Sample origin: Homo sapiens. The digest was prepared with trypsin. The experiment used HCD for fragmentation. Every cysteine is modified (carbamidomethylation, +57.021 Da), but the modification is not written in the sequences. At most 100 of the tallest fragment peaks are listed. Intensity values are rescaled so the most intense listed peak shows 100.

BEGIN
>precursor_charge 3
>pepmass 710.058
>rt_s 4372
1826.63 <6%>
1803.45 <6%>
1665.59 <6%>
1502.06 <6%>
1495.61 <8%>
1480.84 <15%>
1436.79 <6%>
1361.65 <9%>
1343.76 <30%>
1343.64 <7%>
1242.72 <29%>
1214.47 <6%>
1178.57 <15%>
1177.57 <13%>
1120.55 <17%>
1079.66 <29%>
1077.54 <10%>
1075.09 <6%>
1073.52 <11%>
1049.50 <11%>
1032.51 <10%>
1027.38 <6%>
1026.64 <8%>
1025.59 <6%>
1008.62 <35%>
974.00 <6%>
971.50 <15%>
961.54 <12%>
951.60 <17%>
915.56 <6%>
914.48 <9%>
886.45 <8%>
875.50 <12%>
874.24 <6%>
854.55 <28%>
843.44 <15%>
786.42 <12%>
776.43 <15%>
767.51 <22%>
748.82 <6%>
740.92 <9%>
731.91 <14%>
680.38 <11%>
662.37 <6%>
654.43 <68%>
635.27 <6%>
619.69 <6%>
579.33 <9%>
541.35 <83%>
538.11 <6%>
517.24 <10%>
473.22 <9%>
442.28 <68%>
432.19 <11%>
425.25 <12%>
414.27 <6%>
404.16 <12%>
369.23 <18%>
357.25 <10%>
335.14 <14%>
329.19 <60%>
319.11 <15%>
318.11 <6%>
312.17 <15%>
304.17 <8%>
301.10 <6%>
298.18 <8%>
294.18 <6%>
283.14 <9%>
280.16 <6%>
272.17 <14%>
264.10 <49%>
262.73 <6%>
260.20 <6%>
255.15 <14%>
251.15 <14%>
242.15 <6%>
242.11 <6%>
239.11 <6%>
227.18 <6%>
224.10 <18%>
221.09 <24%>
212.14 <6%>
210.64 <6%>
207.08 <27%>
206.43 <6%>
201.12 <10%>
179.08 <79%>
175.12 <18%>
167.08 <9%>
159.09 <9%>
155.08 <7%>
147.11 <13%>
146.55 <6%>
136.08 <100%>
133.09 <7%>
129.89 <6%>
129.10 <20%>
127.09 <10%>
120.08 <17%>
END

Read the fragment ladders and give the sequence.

The uncharged mass of the precursor at m/z 710.058 (3+) is 2127.152 Da.

y ladder, starting at 19.018 for water plus a proton, read from the C-terminus:
y1 175.12: +156.10 = R
y2 272.17: +97.05 = P
y3 329.19: +57.02 = G
y4 442.28: +113.09 = L/I
y5 541.35: +99.07 = V
y6 654.43: +113.08 = L/I
y7 767.51: +113.08 = L/I
y8 854.55: +87.04 = S
y9 951.60: +97.05 = P
y10 1008.62: +57.02 = G
y11 1079.66: +71.04 = A
y12 1242.72: +163.06 = Y
y13 1343.76: +101.04 = T
y14 1480.84: +137.08 = H
Delta mass, final y ion to intact peptide (MH+): 647.32 = a stretch that the mass alone does not identify

b ions in order from the N-terminus, measured from a proton (1.007):
b1 207.08: +206.07 = Y with the terminal +43.01
b2 264.10: +57.02 = G
b3 335.14: +71.04 = A
b? 886.45: +551.31 = a stretch that the mass alone does not identify
b? 1049.50: +163.05 = Y
b? 1120.55: +71.05 = A
b? 1177.57: +57.02 = G
b? 1361.65: +184.08 = a mass that would fit P + S

Across the two ladders, b 335.14 to the complement of y 1480.84: 313.19 = a stretch that the mass alone does not identify

So far the sequence reads (+43.01)-YGA<gap 313.19>HTYAGPSLLVLGPR, with masses in place of the unread parts. Mass does not tell L from I, so L stands for either.

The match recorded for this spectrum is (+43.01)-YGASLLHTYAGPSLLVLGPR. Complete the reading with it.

Gap 313.19 -> SLL (313.200)
Its calculated mass is 2127.148 Da, and the precursor gives 2127.152.

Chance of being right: 0.99
Fragment matches:
175.12	y1
272.17	y2
329.19	y3
442.28	y4
541.35	y5
654.43	y6
767.51	y7
854.55	y8
951.60	y9
1008.62	y10
1079.66	y11
1242.72	y12
1343.76	y13
1480.84	y14
740.92	y14++
961.54	y19++
207.08	b1
264.10	b2
335.14	b3
886.45	b8
1049.50	b9
1120.55	b10
1177.57	b11
1361.65	b13
255.15	y2-NH3
312.17	y3-NH3
425.25	y4-NH3
731.91	y14-H2O++
404.16	b4-H2O
517.24	b5-H2O
1343.64	b13-H2O
179.08	a1
127.09	int. GP-CO
155.08	int. GP
201.12	int. SL
224.10	int. GPS-H2O
227.18	int. LL
239.11	int. HT
242.11	int. GPS
251.15	int. LH
280.16	int. PSL-H2O
298.18	int. PSL
473.22	int. HTYA
136.08	immonium Y
1178.57	b11 13C